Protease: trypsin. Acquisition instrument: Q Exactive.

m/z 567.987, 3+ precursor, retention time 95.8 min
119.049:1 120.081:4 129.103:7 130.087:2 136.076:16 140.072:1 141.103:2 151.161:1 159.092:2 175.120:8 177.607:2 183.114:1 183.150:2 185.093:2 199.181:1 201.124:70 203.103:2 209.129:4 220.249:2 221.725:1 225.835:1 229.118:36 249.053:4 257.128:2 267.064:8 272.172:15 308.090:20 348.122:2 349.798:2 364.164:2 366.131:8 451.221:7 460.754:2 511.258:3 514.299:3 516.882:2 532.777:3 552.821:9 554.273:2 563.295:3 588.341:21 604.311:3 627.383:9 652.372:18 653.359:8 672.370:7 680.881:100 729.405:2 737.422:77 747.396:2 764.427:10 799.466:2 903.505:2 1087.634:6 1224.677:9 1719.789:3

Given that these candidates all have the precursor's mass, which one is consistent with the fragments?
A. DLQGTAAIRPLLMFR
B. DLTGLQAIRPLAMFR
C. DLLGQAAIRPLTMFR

It's C: DLLGQAAIRPLTMFR. The b and y ion matches total 4 for A, 4 for B and 9 for C.

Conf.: secure
Peaks accounted for: 175.120 y(1); 554.273 y(4); 460.754 y(7) 2+; 552.821 y(9) 2+; 588.341 y(10) 2+; 652.372 y(11) 2+; 680.881 y(12) 2+; 737.422 y(13) 2+; 229.118 b(2); 747.396 y(6)-NH3; 672.370 y(12)-NH3 2+; 201.124 a(2); 120.081 imm. F